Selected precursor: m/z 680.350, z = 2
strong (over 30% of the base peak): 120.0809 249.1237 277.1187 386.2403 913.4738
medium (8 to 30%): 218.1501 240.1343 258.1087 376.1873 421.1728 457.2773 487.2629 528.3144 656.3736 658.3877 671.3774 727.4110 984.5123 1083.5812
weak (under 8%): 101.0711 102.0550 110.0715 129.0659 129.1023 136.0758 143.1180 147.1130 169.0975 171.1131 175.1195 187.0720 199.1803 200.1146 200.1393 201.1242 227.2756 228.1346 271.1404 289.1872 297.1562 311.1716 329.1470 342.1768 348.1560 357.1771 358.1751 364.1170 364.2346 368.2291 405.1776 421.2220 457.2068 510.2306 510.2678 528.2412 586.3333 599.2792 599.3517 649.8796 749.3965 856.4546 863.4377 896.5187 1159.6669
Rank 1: FEVAGEAGAAAPAAK
Conf.: almost certain
Mods: none | Share of listed intensity explained: 76% | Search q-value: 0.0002 | Peptide ends: one end was not made by the enzyme | Residues the ladder does not order: F1-E2
Annotated peaks:
101.0711: int. AG-CO
102.0550: imm E
120.0809: imm F
129.0659: int. AG
129.1023: y_1-H2O
143.1180: int. VA-CO
147.1130: y_1
169.0975: int. AP
171.1131: int. VA
187.0720: int. GE
200.1393: y_2-H2O
201.1242: y_2-NH3
218.1501: y_2
228.1346: int. VAG
240.1343: int. AAP
249.1237: a_2
258.1087: int. AGE
271.1404: int. AGAA
277.1187: b_2
289.1872: y_3
311.1716: int. AAAP
329.1470: int. AGEA
357.1771: int. EVAG
358.1751: b_3-H2O
368.2291: y_4-H2O
376.1873: b_3
386.2403: y_4
457.2773: y_5
528.3144: y_6
599.3517: y_7
656.3736: y_8
727.4110: y_9
856.4546: y_10
913.4738: y_11
984.5123: y_12
1083.5812: y_13

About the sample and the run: Proteins were subjected to digestion with trypsin. Note that fragmentation was by HCD.